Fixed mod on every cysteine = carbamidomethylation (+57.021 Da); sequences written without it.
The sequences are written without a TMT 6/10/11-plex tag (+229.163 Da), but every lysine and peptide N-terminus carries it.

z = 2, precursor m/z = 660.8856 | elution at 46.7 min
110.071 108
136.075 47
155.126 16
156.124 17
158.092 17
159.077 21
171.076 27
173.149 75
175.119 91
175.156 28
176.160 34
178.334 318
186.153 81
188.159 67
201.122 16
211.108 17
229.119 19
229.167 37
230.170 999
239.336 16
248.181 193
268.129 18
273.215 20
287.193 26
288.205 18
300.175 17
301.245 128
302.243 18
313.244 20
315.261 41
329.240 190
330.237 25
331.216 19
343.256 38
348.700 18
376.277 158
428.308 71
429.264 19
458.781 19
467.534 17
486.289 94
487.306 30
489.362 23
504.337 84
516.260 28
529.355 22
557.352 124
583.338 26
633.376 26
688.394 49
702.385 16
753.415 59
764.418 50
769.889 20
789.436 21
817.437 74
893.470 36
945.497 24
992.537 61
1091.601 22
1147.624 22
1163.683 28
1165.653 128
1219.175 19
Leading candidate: VVEMEQK [high]
Theoretical neutral mass: 1319.7525 Da | Mass error: +3.2 ppm | From protein: Nebulin (NEB, P20929) | Protein's organism: Homo sapiens | Precursor neutral mass: 1319.757 Da
Peaks accounted for:
mz,ion
230.170,cleaved tag
329.240,b1
376.277,y1
301.245,a1
557.352,b3
504.337,y2
817.437,b5
428.308,b2
992.537,y6
764.418,y4
688.394,b4
893.470,y5
487.306,y2-NH3
633.376,y3
945.497,b6
529.355,a3

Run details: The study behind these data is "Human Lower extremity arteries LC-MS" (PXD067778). Biological source: Homo sapiens. Sample conditions: material: lower extremity artery. Digestion was done with trypsin. For these measurements the instrument was TripleTOF 5600 and fragmentation was done by HCD.